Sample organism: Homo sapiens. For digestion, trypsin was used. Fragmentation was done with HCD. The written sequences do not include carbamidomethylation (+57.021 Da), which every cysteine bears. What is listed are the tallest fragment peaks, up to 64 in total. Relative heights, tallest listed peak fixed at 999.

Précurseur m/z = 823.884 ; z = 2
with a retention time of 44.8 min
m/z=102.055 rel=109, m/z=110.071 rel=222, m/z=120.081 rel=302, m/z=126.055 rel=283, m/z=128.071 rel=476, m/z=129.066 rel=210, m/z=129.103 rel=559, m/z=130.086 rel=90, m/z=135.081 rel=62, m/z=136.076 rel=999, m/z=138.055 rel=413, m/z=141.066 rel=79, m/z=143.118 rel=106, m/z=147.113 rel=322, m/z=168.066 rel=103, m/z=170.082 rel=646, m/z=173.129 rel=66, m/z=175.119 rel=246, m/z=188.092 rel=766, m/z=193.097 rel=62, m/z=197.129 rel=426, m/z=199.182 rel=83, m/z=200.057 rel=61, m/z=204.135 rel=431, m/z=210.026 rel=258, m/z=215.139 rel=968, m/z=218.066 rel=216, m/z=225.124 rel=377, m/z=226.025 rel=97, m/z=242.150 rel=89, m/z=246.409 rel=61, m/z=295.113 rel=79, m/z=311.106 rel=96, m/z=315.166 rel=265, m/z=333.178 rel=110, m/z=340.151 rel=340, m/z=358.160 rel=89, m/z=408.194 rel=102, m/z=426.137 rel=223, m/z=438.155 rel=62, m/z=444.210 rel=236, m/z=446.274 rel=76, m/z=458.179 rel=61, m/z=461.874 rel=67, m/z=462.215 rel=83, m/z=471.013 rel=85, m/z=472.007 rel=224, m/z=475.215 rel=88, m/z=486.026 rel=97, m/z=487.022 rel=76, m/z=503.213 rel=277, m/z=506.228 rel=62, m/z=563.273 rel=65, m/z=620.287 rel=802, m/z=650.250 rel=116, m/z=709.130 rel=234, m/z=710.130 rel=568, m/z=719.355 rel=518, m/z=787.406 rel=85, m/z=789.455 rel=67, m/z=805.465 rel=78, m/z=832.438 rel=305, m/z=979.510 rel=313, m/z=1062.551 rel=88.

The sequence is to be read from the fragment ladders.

Precursor (2+) at m/z 823.884: neutral mass 1645.753 Da.

y series read C-terminus first; origin at water plus a proton (19.018):
y1 147.113: +128.095 = K
y2 204.135: +57.022 = G
y3 333.178: +129.043 = E
y4 462.215: +129.037 = E
y5 563.273: +101.058 = T
y6 620.287: +57.014 = G
y7 719.355: +99.068 = V
y8 832.438: +113.083 = L/I
y9 979.510: +147.072 = F
What remains between the final y ion and the whole peptide (MH+)? 667.25 = unidentified residues

These steps get as far as [667.25 Da]FLVGTEEGK, leaving the gaps open. Leu and Ile weigh the same, so both are written L.

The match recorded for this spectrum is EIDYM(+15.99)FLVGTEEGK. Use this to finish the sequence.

- EIDYM(+15.99): calculated 667.252, observed 667.25
Its calculated mass is 1645.755 Da, and the precursor gives 1645.753.

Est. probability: 99%
Annotated peaks: 102.055: a1+, 120.081: F immonium, 129.103: y1-H2O+, 130.086: y1-NH3+, 136.076: Y immonium, 147.113: y1+, 204.135: y2+, 215.139: a2+, 225.124: b2-H2O+, 295.113: int(M(+15.99)F), 311.106: int(YM(+15.99)), 315.166: y3-H2O+, 333.178: y3+, 340.151: b3-H2O+, 358.160: b3+, 408.194: int(M(+15.99)FL), 444.210: y4-H2O+, 462.215: y4+, 503.213: b4-H2O+, 563.273: y5+, 620.287: y6+, 650.250: b5-H2O+, 719.355: y7+, 832.438: y8+, 979.510: y9+, 1062.551: y10-CH4SO+